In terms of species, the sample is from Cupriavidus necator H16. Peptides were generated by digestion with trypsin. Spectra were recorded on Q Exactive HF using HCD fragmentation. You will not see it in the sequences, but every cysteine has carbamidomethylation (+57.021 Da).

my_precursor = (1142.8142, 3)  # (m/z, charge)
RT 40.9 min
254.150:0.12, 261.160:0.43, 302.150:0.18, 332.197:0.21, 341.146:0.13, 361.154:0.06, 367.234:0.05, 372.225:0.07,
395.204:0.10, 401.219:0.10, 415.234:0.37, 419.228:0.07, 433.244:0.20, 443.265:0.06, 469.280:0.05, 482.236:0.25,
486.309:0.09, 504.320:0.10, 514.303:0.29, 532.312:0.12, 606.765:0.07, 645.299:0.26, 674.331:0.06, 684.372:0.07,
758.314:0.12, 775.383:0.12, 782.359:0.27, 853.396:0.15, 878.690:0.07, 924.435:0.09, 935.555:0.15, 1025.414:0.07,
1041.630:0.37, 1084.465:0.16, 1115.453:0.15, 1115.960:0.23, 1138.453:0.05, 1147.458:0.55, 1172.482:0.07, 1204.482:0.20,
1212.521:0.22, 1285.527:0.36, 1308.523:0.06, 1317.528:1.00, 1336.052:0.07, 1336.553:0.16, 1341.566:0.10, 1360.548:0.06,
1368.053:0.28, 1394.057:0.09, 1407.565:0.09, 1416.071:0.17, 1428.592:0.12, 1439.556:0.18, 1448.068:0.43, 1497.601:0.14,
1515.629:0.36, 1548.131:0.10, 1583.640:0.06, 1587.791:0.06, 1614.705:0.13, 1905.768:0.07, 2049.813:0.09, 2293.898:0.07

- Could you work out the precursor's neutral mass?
  3425.421 Da, where the mass equals 3 times (m/z − 1.00728).

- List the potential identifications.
  LFATVCTPENPM[Oxidation]GSCMVSSEGACAAHYSYGR - near certain

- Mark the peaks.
  b2 at 261.160, b3 at 332.197, int. PEN at 341.146, int. TVC at 361.154, y3 at 395.204, b4-H2O at 415.234, int. FATV at 419.228, b4 at 433.244, y4 at 482.236, a5 at 504.320, b5-H2O at 514.303, b5 at 532.312, y11²⁺ at 606.765, y5 at 645.299, b6-H2O at 674.331, y14²⁺ at 758.314, b7-H2O at 775.383, y6 at 782.359, y7 at 853.396, y8 at 924.435, y19²⁺ at 1025.414, y9 at 1084.465, y21-CH4SO²⁺ at 1115.453, y21-CH4SO²⁺ 13C at 1115.960, y21²⁺ at 1147.458, y22-CH4SO²⁺ at 1172.482, y22²⁺ at 1204.482, y11 at 1212.521, y24-CH4SO²⁺ at 1285.527, y24-H2O²⁺ at 1308.523, y24²⁺ at 1317.528, y25-CH4SO²⁺ at 1336.052, y25-CH4SO²⁺ 13C at 1336.553, y12 at 1341.566, y25²⁺ at 1368.053, y26-CH4SO²⁺ at 1416.071, y13 at 1428.592, y26-NH3²⁺ at 1439.556, y26²⁺ at 1448.068, y27²⁺ at 1497.601, y14 at 1515.629, y28²⁺ at 1548.131, y29²⁺ at 1583.640, y15 at 1614.705, y17 at 1905.768, y19 at 2049.813, y21 at 2293.898